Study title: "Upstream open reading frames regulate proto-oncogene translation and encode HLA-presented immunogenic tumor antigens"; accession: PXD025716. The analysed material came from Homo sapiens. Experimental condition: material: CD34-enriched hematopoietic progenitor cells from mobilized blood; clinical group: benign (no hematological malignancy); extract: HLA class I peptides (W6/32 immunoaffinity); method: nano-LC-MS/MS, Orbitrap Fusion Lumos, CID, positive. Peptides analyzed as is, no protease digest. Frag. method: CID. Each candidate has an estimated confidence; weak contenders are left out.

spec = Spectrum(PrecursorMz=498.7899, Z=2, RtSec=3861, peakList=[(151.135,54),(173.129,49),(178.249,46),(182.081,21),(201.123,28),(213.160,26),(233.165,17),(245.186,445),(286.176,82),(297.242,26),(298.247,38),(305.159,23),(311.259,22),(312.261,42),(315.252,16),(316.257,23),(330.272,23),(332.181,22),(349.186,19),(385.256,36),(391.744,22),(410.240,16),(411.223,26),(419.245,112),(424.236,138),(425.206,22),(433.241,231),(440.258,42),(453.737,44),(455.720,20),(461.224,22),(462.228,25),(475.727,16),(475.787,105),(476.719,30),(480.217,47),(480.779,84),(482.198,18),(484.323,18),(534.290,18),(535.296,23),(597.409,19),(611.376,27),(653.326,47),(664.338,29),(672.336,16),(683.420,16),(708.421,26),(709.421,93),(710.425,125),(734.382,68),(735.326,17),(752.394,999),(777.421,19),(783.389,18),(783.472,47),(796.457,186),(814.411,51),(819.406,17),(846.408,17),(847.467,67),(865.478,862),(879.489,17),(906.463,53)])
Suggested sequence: SLSDHIVLL [confident]
Calculated mass: 995.5651 Da
Explained intensity: 65%
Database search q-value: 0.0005
From protein: Integrin alpha-3 (ITGA3, P26006)
Organism: Homo sapiens
Observed mass: 995.565 Da
Annotated peaks:
| m/z | ion |
|---|---|
| 245.186 | y2 |
| 709.421 | y6 |
| 796.457 | y7 |
| 201.123 | b2 |
| 653.326 | b6 |
| 752.394 | b7 |
| 865.478 | b8 |
| 433.241 | b8 2+ |
| 734.382 | b7-H2O |
| 847.467 | b8-H2O |
| 424.236 | b8-H2O 2+ |
| 173.129 | a2 |
Another precursor seems to contribute: VLGELVPRL, 2+, precursor 498.32. Ions: b2 213.160, y3 385.256, y4 484.323, y5 597.409, b6 611.376, y7 783.472